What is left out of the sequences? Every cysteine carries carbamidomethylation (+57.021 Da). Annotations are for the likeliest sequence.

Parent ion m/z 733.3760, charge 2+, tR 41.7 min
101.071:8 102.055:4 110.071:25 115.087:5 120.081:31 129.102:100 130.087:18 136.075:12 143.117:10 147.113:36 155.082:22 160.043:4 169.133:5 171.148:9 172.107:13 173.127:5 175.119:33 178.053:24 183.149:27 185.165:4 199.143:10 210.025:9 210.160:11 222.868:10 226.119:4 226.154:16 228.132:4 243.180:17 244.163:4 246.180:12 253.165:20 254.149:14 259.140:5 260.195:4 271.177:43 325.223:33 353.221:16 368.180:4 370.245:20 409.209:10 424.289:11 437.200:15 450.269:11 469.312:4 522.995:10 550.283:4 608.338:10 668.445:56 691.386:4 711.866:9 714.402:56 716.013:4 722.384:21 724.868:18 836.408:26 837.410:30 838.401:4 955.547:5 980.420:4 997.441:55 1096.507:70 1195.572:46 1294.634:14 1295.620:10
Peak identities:
- F immonium, 120.081
- y1-H2O, 129.102
- y1-NH3, 130.087
- y1, 147.113
- int VV-CO, 171.148
- b1, 172.107
- int VV, 199.143
- a2, 243.180
- y2, 246.180
- b2-H2O, 253.165
- b2-NH3, 254.149
- b2, 271.177
- b3-NH3, 353.221
- b3, 370.245
- y4, 450.269
- b4, 469.312
- y6, 608.338
- y7, 722.384
- prec-NH3 2+, 724.868
- y8, 837.410
- y9-NH3, 980.420
- y9, 997.441
- y10, 1096.507
- y11, 1195.572
- y12, 1294.634
Suggested sequence: (+43.01)-KVVVCDNGTGFVK
Probability: 0.99
Next best: none close
PTMs: carbamylation on the N-terminus | Chemical formula: C63H104N18O20S | Theoretical neutral mass: 1464.7395 Da | Error: -1.4 ppm | Matched intensity: 56% | Cleavages seen: 10 of 12 | Protein: Actin-related protein 2 (ACTR2, P61160) | Residues: 7-19 | Taxon: Homo sapiens | Precursor neutral mass: 1464.737 Da | Order not fixed by the main ion series: G8-T9, G10-F11

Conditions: Species of origin: Homo sapiens. Recorded for this sample: material: liver tissue; method: LC-MS/MS, Q Exactive HF. Proteins were cut into peptides with trypsin. The spectra were recorded with HCD fragmentation.